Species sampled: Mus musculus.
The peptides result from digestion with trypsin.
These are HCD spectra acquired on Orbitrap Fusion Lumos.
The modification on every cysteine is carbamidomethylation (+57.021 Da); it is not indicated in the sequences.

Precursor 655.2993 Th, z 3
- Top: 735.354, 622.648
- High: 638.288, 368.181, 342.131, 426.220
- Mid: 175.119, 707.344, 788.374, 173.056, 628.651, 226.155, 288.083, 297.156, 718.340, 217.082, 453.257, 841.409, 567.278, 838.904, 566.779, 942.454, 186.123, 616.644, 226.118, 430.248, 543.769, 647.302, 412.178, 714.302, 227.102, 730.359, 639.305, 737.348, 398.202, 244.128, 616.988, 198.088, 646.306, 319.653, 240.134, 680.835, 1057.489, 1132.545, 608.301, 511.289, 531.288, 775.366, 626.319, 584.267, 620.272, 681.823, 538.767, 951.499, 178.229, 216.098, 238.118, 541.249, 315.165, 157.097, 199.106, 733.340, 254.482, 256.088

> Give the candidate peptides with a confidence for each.
1) DGDTSQDLGPKDPPDHNR (99%)

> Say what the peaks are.
- b2, 173.056
- y1, 175.119
- internal SQ-H2O, 198.088
- internal SQ, 216.098
- internal DT, 217.082
- internal PK, 226.155
- internal KD, 244.128
- b3, 288.083
- y5 2+, 319.653
- y6 2+, 368.181
- internal GPKD, 398.202
- y3, 426.220
- y4, 541.249
- y10 2+, 566.779
- y10 2+ iso1, 567.278
- y12 2+, 680.835
- y6, 735.354
- y14 2+, 788.374
- y15 2+, 838.904
- y10, 1132.545

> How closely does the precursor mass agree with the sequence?
That is an error of +4.7 ppm, since the calculated m/z is 655.2962.

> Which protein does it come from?
Tau-tubulin kinase 2 (Ttbk2, Q3UVR3), residues 747 to 764.